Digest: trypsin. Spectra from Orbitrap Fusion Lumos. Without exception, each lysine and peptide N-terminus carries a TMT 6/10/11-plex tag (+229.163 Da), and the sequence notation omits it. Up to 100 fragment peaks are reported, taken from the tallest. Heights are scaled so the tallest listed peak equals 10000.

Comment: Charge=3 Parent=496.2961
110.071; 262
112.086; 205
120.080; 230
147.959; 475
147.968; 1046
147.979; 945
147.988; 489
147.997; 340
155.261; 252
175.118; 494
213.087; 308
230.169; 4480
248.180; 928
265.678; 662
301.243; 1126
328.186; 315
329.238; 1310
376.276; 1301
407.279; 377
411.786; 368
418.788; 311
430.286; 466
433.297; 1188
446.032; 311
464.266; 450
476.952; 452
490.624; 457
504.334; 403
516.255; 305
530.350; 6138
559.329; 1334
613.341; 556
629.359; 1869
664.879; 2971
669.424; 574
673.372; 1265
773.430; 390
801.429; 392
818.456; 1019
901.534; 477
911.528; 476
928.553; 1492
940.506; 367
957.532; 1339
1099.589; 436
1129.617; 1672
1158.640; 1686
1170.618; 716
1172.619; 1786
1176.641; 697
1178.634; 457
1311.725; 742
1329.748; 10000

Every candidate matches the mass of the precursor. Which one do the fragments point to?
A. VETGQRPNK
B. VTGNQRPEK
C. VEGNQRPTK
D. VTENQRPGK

The peptide is VTENQRPGK (D).

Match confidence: 99%
What each peak is: 112.086 is R-NH3 immonium, 230.169 is tag ion, 265.678 is y3(2+), 301.243 is a1, 329.238 is b1, 376.276 is y1, 430.286 is b2, 433.297 is y2, 490.624 is p-NH3(3+), 530.350 is y3, 559.329 is b3, 669.424 is y4-NH3, 673.372 is b4, 773.430 is a5, 801.429 is b5, 911.528 is y6-NH3, 928.553 is y6, 940.506 is b6-NH3, 957.532 is b6, 1158.640 is y8